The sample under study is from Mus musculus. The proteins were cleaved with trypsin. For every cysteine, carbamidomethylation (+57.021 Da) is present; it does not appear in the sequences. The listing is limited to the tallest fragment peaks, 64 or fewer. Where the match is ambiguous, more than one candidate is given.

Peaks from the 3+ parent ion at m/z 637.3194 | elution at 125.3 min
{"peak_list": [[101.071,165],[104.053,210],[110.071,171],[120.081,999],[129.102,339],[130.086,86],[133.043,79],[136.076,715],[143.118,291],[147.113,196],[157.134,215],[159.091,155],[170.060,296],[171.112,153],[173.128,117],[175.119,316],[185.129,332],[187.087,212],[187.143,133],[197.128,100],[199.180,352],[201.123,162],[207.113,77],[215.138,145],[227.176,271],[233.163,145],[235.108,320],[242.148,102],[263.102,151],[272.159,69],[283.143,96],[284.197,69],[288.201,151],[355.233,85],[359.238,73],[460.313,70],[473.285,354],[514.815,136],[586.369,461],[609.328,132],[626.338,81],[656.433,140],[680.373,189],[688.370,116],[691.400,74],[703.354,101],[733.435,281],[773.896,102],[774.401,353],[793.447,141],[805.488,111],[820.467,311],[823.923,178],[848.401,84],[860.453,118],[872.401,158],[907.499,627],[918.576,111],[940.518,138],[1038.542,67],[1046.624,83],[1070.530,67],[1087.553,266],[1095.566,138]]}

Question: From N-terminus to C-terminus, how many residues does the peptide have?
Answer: The peptide has 19 residues.

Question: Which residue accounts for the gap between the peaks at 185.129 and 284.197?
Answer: Spacing 99.068 -> valine (V), residue mass 99.068.

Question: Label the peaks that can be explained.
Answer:
* 175.119 = y1
* 288.201 = y2
* 359.238 = y3
* 473.285 = y4
* 586.369 = y5
* 733.435 = y6
* 820.467 = y7
* 907.499 = y8
* 1038.542 = y9
* 1095.566 = y10
* 185.129 = b2
* 284.197 = b3
* 872.401 = b10
* 157.134 = a2
* 272.159 = int AVT
* 104.053 = imm M
* 120.081 = imm F

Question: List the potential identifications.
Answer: IAVTGDSGNGMSSFINALR [99%]

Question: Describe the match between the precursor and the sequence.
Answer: The expected m/z is 637.3194, making the error 0.0 ppm.

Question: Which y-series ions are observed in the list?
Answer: y1, y2, y3, y4, y5, y6, y7, y8, y9 and y10.